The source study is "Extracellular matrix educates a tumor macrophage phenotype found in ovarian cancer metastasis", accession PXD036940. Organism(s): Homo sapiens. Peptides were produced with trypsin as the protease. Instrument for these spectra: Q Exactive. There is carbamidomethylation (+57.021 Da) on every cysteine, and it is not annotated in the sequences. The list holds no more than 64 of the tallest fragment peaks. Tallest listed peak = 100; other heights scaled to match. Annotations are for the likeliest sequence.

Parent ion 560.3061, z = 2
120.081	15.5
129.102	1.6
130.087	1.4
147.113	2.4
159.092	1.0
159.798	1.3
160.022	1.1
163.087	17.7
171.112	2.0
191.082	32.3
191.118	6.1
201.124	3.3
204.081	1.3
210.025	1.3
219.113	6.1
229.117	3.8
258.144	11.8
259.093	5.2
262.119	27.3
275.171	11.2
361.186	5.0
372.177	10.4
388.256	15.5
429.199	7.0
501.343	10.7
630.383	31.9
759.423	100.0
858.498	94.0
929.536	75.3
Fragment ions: immonium F at 120.081, y1-H2O at 129.102, y1-NH3 at 130.087, y1 at 147.113, a1 at 163.087, internal-AV at 171.112, b1 at 191.082, internal-VE-CO at 201.124, internal-VE at 229.117, y2-NH3 at 258.144, internal-EE at 259.093, b2 at 262.119, y2 at 275.171, b3 at 361.186, internal-EEI at 372.177, y3 at 388.256, internal-AVEE at 429.199, y4 at 501.343, y5 at 630.383, y6 at 759.423, y7 at 858.498, y8 at 929.536
Proposed sequence: (+43.01)-FAVEEIIQK
P(correct): 0.85
Could also be: -
Mods: carbamylation on the N-terminus
Elemental formula: C51H82N12O16
Calculated monoisotopic mass: 1118.5972 Da
Error: +0.4 ppm
Cleavages seen: 8 of 8
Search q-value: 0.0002
Organism: Homo sapiens
Measured neutral mass: 1118.598 Da
Order taken from the database: none